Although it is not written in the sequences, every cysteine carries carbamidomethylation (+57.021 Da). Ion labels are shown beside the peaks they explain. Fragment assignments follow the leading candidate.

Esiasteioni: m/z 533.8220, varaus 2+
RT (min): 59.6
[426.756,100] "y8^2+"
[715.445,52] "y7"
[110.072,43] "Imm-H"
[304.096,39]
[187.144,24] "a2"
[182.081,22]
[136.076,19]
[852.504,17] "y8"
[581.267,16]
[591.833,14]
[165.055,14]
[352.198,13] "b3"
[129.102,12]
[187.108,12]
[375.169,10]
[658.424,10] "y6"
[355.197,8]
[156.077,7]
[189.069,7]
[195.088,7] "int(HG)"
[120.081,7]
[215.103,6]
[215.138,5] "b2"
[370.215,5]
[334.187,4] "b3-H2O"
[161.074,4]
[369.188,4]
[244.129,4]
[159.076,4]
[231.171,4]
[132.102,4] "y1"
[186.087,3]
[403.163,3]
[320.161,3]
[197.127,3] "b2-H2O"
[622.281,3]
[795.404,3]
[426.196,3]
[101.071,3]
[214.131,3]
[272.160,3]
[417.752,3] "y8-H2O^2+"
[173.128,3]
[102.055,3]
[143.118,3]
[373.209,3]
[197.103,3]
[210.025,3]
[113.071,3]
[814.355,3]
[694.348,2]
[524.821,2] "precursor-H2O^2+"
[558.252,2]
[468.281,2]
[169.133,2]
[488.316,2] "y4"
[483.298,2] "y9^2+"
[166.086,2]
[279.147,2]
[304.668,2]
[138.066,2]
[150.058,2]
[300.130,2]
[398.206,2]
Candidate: TIHGGLSRIL
Assignment confidence: high
Modifications: none
Monoisotopic mass: 1065.6295 Da
Error: -0.0 ppm
Backbone bonds with an ion: 6 of 9
From protein: 2-oxoglutarate dehydrogenase complex component E1 (OGDH, Q02218)
Position in protein: 630-639
Observed mass: 1065.629 Da
Order not fixed by the main ion series: G5-L6, S7-I9

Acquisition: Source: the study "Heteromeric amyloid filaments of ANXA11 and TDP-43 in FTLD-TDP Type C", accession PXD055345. The sample comes from Homo sapiens. Experimental condition: material: prefrontal cortex, sarkosyl-insoluble filament extract; clinical group: FTLD-TDP type C; extract: sarkosyl-insoluble, chymotrypsin digest; fraction: 1. Protease for the digest: chymotrypsin. Fragment spectra were generated by HCD and measured on Q Exactive Plus.